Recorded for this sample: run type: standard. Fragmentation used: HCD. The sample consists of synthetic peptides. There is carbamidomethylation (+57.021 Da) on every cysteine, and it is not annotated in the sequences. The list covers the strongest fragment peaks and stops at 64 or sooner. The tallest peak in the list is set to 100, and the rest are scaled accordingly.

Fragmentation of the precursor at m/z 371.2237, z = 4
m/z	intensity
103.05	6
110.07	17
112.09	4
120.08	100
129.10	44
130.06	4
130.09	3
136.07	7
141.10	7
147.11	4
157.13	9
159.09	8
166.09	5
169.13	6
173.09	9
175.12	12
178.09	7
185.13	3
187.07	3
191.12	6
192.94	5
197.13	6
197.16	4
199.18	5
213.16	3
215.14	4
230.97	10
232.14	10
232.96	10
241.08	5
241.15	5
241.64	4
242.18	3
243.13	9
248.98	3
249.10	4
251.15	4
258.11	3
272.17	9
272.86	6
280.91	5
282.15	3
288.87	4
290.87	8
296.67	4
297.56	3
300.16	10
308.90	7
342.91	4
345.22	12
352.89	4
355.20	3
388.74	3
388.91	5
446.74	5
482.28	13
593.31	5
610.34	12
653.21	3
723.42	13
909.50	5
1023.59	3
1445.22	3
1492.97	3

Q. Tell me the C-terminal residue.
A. It is arginine (R).

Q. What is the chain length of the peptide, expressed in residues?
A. A total of 12 residues.

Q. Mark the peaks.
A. 175.12 y1 +R | 232.14 y2 +G | 345.22 y3 +L | 482.28 y4 +H | 241.64 y4++ | 610.34 y5 +Q | 723.42 y6 +L | 909.50 y7 +W | 593.31 y5-NH3 | 446.74 y7-NH3++ | 191.12 a2 | 157.13 int. AL-CO | 185.13 int. AL | 242.18 int. LK | 251.15 int. HL | 110.07 immonium H | 112.09 immonium R-NH3 | 120.08 immonium F | 159.09 immonium W

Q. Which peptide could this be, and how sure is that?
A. FALKLWLQHLGR (high, 99%)

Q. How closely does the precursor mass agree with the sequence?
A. m/z calculated: 371.2239. Resulting error: -0.7 ppm.

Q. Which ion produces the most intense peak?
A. mz=120.08; ion=immonium F; description=the immonium ion of phenylalanine